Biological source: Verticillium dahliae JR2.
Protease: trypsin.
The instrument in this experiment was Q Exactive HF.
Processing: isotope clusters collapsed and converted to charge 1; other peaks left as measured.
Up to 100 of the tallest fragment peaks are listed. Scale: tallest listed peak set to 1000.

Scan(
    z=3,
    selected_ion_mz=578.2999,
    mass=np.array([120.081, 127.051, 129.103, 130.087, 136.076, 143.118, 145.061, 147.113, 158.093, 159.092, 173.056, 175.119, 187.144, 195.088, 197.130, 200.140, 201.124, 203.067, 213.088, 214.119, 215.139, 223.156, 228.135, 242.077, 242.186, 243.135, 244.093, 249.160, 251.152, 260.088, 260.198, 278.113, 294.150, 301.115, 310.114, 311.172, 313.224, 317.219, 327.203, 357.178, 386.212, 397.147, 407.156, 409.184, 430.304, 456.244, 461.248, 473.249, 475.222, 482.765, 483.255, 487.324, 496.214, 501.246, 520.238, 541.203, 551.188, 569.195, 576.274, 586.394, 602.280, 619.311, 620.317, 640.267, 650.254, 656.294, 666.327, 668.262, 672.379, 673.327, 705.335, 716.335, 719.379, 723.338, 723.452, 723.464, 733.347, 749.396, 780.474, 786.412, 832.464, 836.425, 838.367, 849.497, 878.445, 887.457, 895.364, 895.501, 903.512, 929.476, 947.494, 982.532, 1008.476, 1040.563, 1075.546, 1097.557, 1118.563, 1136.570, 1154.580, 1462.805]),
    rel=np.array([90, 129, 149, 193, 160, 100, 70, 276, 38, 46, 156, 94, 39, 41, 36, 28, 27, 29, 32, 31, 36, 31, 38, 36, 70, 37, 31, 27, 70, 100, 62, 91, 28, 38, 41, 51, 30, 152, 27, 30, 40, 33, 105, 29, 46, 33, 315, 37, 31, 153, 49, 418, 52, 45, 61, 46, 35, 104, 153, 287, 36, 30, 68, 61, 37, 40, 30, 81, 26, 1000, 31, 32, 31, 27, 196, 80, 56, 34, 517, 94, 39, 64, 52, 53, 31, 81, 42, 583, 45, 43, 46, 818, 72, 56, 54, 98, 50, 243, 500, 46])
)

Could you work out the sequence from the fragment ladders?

The precursor is at m/z 578.2999, its charge is 3+, and its neutral mass is 1731.878 Da.

y series | from C-terminus | start H2O + H+ (19.018):
y1 175.119: +156.101 = R
y? 461.248: +286.129 = a gap of unknown composition
y? 576.274: +115.026 = D
y? 673.327: +97.053 = P
y? 786.412: +113.085 = L/I
y? 887.457: +101.045 = T
Delta mass, final y ion to intact peptide (MH+): 845.43 = a gap of unknown composition

Start at 1.007 (a proton) and follow the b series from the N-terminus:
b2 278.113: +277.106 = perhaps N + Y (order unknown)
b3 407.156: +129.043 = E
b4 520.238: +113.082 = L/I
b5 619.311: +99.073 = V
b6 733.347: +114.036 = N
b8 947.494: +214.147 = perhaps L/I + T (order unknown)

Between the cleavages of b 733.347 and y 887.457, by the precursor mass: 113.09 = L/I

Reading, N- to C-terminus: [277.106 Da]ELVNLTLPD[286.129 Da]R (unresolved stretches are given as masses). Any L could be I.

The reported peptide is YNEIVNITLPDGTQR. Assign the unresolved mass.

YN weighs 277.106, for the gap of 277.106.
GTQ weighs 286.128, for the gap of 286.129.
Its calculated mass is 1731.879 Da, and the precursor gives 1731.878.

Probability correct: 99%
Ions assigned: 175.119: y1+, 461.248: y4+, 576.274: y5+, 673.327: y6+, 786.412: y7+, 887.457: y8+, 278.113: b2+, 407.156: b3+, 520.238: b4+, 619.311: b5+, 733.347: b6+, 947.494: b8+, 158.093: y1-NH3+, 386.212: y3-H2O+, 656.294: y6-NH3+, 982.532: y9-H2O+, 1097.557: y10-NH3+, 602.280: b5-NH3+, 929.476: b8-H2O+, 327.203: internal IVN, 357.178: internal NEI, 456.244: internal NEIV, 136.076: immonium Y